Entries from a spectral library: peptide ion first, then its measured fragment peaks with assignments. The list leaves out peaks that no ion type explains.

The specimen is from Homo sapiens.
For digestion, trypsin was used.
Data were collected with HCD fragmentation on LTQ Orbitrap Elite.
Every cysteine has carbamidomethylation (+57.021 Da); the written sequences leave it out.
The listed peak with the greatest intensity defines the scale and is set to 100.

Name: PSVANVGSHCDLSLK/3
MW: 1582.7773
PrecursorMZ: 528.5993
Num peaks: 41
129.10 41 y1-H2O
130.09 50 y1-NH3
143.12 9 internal VA-CO
147.11 81 y1
157.10 86 a2
159.11 60 internal SV-CO
167.08 37 b2-H2O
171.11 10 internal VA
185.09 71 b2
186.09 44 internal AN
187.11 43 internal SV
258.14 20 internal SVA
260.20 24 y2
266.15 28 b3-H2O
284.16 20 b3
285.16 28 internal VAN
347.23 19 y3
372.19 19 internal SVAN
436.72 19 y7++
452.21 11 b5-NH3
460.31 28 y4
469.24 15 b5
508.75 31 y9++
558.28 26 y10++
562.74 26 b11++
575.34 17 y5
615.30 20 y11++
641.81 9 y12-H2O++
650.82 66 y12++
700.35 18 y13++
700.85 25 y13++ M+1
735.37 71 y6
743.87 32 y14++
744.37 36 y14++ M+1
872.44 32 y7
959.46 16 y8
998.47 8 y9-H2O
1016.48 100 y9
1115.55 27 y10
1229.59 18 y11
1300.61 18 y12
Confidence: very high, 99%

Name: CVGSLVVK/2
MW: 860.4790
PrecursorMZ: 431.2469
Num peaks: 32
129.10 11 y1-H2O
130.09 10 y1-NH3
133.04 23 a1
147.11 18 y1
173.13 3 internal SL-CO
185.17 1 internal LV-CO
199.14 1 internal VV
201.12 2 internal SL
213.16 1 internal LV
228.17 3 y2-H2O
232.11 100 a2
240.13 17 internal GSL-H2O
244.13 1 internal VGS
246.18 22 y2
258.14 12 internal GSL
260.11 8 b2
300.19 2 internal SLV
317.13 2 b3
345.25 8 y3
357.21 24 internal VGSL
386.15 2 b4-H2O
404.16 2 b4
422.24 3 parent-H2O++
458.33 4 y4
489.25 1 a5
499.23 5 b5-H2O
517.24 2 b5
545.36 4 y5
584.38 2 y6-H2O
598.30 3 b6-H2O
602.39 66 y6
701.45 11 y7
Confidence: very high, 99%

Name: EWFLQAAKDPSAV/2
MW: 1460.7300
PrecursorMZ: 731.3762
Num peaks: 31
120.08 100 imm(F)
157.10 13 internal PS-CO
159.09 33 imm(W)
167.08 8 internal PS-H2O
185.09 15 internal PS
189.12 13 y2
233.16 14 internal FL-CO
261.16 14 internal FL
288.13 45 a2
298.12 37 b2-H2O
316.13 72 b2
373.21 35 y4
386.20 18 internal AAKD
389.22 9 internal FLQ
434.73 7 y9-H2O++
445.19 39 b3-H2O
463.19 24 b3
488.23 14 y5
558.27 10 b4-H2O
616.33 23 y6
687.36 22 y7
757.36 12 b6-H2O
758.40 40 y8
846.42 16 b7
868.45 9 y9-H2O
869.45 23 y9-NH3
886.47 11 y9
999.56 14 y10
1071.53 14 b9-H2O
1089.54 10 b9
1146.60 9 y11
Confidence: very high, 99%

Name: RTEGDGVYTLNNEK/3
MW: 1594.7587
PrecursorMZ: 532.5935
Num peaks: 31
129.10 19 y1-H2O
130.09 6 y1-NH3
136.08 97 imm(Y)
147.11 9 y1
173.06 3 internal GD
237.12 9 internal YT-CO
247.11 6 internal YT-H2O
258.14 4 y2-H2O
265.12 6 internal YT
276.15 3 y2
358.13 3 internal NNE
373.17 4 y3-NH3
387.20 7 b3
390.20 10 y3
444.21 8 b4
487.21 9 y4-NH3
504.24 31 y4
559.24 32 b5
588.27 14 a6
600.29 4 y5-NH3
616.27 100 b6
687.34 46 a7
701.34 5 y6-NH3
715.34 55 b7
718.37 44 y6
850.40 7 a8
863.43 6 y7-H2O
864.42 5 y7-NH3
878.40 10 b8
881.43 21 y7
961.43 3 b9-H2O
Confidence: very high, 99%